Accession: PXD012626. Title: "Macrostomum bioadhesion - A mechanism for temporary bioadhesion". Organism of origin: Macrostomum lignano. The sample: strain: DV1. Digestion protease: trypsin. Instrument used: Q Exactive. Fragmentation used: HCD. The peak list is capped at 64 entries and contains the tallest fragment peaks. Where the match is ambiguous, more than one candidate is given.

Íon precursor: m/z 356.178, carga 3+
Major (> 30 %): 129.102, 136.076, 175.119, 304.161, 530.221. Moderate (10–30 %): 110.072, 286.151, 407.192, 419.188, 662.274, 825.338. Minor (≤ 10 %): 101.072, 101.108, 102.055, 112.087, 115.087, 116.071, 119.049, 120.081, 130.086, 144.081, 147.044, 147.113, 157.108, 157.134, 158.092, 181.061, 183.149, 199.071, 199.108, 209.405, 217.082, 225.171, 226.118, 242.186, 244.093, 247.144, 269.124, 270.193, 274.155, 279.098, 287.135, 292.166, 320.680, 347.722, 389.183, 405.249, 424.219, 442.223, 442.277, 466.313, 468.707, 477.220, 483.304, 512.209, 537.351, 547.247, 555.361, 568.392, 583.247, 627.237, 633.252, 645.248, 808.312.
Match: LKYDQDER
Probability: 99%
Modified residues: none
Molecular formula: C45H71N13O17
Bond coverage: 7 of 7
Order taken from the database: none
Fragment ions: 175.12 y1 | 304.16 y2 | 419.19 y3 | 547.25 y4 | 662.27 y5 | 825.34 y6 | 477.22 y7^2 | 242.19 b2 | 405.25 b3 | 157.11 y1-18 | 158.09 y1-17 | 286.15 y2-18 | 287.14 y2-17 | 530.22 y4-17 | 645.25 y5-17 | 808.31 y6-17 | 468.71 y7-17^2 | 244.09 internal DQ | 279.10 internal YD | 292.17 internal KY | 407.19 internal KYD | 101.07 immonium Q | 101.11 immonium K | 102.06 immonium E | 112.09 immonium R-17 | 136.08 immonium Y